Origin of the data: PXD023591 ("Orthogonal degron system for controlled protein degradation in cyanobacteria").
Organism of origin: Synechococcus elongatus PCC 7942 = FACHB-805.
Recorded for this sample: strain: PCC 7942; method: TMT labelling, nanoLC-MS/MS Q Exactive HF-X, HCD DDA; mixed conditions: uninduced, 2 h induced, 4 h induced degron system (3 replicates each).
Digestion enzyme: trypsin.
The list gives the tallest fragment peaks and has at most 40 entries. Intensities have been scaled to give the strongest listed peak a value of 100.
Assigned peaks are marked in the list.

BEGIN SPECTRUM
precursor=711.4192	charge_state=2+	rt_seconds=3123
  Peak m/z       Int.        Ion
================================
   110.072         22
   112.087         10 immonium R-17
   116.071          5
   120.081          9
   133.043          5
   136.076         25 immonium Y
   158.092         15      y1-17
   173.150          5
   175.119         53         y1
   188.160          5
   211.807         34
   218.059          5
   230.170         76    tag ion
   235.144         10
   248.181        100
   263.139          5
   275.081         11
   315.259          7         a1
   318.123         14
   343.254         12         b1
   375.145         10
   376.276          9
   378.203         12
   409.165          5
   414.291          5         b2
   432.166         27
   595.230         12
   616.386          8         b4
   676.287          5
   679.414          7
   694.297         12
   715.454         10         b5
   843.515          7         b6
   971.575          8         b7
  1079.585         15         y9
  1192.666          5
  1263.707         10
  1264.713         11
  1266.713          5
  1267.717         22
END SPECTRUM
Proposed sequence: [TMT6plex]-LATTVQQIYR
Certainty: 99%
Runners-up: -
Formula: C61[13C]4H109N16[15N]O18 | Calculated monoisotopic mass: 1420.8241 Da | Error: -0.2 ppm | Matched intensity: 40% | Bond coverage: 7 of 9 | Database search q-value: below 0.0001 | Protein match: Aminotransferase (Synpcc7942_2258, Q31KY1) | Position in protein: 412-421 | Species: Synechococcus elongatus | Precursor neutral mass: 1420.824 Da | Order not shown by the fragments: I8-Y9